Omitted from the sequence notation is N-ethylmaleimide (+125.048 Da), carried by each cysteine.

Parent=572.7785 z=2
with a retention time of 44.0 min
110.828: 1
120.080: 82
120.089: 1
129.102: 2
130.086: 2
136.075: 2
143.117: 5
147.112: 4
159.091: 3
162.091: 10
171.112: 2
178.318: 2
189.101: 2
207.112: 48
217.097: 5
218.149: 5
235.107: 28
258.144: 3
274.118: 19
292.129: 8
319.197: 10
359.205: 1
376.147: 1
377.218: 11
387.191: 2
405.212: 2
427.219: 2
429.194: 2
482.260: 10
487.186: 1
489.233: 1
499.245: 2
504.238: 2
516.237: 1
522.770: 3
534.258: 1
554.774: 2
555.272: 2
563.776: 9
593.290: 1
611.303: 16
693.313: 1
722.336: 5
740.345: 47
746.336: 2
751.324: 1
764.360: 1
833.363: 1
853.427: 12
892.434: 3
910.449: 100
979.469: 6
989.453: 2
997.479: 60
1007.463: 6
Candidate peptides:
- FSGLEEYTAK (confident, 99%)
Modifications: none; Elemental formula: C52H77N11O18; Monoisotopic mass: 1143.5448 Da; Measured neutral mass: 1143.542 Da
Explained peaks:
120.080	immonium F
129.102	y1-H2O
130.086	y1-NH3
136.075	immonium Y
143.117	internal GL-CO
147.112	y1
171.112	internal GL
207.112	a2
217.097	b2-H2O
218.149	y2
235.107	b2
258.144	internal SGL
274.118	b3-H2O
292.129	b3
319.197	y3
377.218	a4
405.212	b4
427.219	y7^2
429.194	internal GLEE
482.260	y4
499.245	y9^2
534.258	b5
563.776	parent-H2O^2
593.290	y5-H2O
611.303	y5
722.336	y6-H2O
740.345	y6
853.427	y7
892.434	y8-H2O
910.449	y8
979.469	y9-H2O
997.479	y9

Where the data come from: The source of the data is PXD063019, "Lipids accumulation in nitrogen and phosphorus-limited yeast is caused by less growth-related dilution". Organisms in this study: Yarrowia lipolytica and Rhodotorula toruloides. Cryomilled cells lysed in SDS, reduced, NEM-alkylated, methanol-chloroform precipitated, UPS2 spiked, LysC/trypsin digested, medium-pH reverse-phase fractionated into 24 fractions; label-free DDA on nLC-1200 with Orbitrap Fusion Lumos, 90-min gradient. Recorded for this sample: strain: IFO0880; material: cells; method: label-free data-dependent acquisition, Orbitrap Fusion Lumos. Proteolysis: trypsin. Peptides were fragmented with HCD.